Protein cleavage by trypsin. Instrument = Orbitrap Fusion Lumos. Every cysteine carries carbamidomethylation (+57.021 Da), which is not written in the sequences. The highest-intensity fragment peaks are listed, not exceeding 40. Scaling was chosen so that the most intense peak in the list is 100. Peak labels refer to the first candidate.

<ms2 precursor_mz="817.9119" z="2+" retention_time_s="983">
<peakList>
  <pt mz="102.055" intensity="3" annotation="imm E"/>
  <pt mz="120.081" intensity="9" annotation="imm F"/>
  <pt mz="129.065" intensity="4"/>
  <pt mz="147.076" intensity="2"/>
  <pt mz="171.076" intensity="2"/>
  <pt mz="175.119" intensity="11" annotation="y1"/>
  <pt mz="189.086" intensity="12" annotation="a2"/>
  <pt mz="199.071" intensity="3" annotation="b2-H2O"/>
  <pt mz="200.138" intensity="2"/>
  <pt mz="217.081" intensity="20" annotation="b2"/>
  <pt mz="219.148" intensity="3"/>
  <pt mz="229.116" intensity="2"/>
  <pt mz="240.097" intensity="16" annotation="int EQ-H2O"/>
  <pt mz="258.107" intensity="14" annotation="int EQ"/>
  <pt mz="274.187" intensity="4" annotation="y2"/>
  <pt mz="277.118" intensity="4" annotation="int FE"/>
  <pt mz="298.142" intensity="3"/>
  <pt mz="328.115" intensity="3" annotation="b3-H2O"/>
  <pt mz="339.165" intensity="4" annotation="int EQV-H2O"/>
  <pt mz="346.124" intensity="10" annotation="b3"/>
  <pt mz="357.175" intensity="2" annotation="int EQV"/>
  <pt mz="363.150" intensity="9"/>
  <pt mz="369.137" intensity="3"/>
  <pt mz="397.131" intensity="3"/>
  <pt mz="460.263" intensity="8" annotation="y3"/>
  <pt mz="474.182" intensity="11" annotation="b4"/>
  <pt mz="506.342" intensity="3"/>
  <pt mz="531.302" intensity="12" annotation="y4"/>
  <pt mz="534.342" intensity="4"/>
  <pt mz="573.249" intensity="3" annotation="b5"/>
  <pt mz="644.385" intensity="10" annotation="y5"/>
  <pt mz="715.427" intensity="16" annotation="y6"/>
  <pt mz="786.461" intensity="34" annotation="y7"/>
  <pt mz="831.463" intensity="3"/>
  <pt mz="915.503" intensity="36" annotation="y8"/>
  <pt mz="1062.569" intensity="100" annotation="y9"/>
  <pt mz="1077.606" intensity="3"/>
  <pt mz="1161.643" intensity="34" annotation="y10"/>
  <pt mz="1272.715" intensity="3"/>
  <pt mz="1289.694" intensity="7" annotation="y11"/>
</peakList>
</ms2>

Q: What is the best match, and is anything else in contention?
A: SEEQVFEAALAWVR
Probability: 0.99

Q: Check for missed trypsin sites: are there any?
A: None.

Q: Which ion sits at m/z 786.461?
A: Peak at m/z 786.461, assigned y7: the last 7 residues (AALAWVR), charge 1+.

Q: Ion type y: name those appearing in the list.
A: y1, y2, y3, y4, y5, y6, y7, y8, y9, y10 and y11.